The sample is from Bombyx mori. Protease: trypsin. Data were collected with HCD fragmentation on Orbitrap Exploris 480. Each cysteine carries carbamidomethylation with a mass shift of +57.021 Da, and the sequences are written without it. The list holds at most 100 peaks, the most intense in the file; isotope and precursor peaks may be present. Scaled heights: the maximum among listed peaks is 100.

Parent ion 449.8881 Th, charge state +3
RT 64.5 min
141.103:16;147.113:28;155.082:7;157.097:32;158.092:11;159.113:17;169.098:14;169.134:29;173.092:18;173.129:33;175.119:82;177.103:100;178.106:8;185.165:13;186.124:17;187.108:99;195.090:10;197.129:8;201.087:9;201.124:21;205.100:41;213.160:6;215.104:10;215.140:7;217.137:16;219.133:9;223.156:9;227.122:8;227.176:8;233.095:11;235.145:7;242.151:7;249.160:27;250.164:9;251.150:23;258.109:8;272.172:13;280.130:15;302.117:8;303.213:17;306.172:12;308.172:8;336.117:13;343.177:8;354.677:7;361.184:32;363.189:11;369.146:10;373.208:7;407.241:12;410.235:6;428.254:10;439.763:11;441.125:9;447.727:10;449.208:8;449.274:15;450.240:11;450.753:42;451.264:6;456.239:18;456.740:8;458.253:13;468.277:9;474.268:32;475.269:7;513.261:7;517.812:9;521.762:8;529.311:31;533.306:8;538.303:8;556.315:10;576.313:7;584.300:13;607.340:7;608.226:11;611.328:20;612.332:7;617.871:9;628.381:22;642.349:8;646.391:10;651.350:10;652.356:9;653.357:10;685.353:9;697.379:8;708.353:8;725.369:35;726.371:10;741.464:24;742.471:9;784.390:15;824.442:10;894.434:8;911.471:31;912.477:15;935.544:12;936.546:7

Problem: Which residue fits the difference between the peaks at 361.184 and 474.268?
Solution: Measured gap 113.084 versus residue mass 113.084: a match to leucine or isoleucine (L/I).

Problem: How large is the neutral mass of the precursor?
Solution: 1346.642 Da. Working: subtract the proton mass 1.00728 from the m/z, then multiply by 3.

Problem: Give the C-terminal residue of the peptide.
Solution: Residue: arginine (R).

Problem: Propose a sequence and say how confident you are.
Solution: GFTMSVNHLADR
Reliability: 99%

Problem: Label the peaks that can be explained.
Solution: 177.10 = a2 | 175.12 = y1 | 205.10 = b2 | 725.37 = y6 | 474.27 = y4 | 361.18 = y3 | 911.47 = y8 | 611.33 = y5 | 456.24 = y8^2 | 912.48 = y8 13C | 363.19 = y6^2 | 158.09 = y1-NH3 | 726.37 = y6 13C | 824.44 = y7 | 447.73 = y8-NH3^2 | 521.76 = y9^2 | 343.18 = y3-H2O | 178.11 = a2 13C | 456.74 = y8^2 13C | 354.68 = y6-NH3^2 | 612.33 = y5 13C | 475.27 = y4 13C

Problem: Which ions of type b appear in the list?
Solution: b2.

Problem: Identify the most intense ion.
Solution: It is a2 at m/z 177.103: the first 2 residues (GF), charge 1+, minus CO.

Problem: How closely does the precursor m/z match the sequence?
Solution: The calculated m/z equals 449.8873; accordingly, the error equals +1.7 ppm.

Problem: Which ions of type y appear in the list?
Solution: y1, y3, y4, y5, y6, y7, y8 and y9.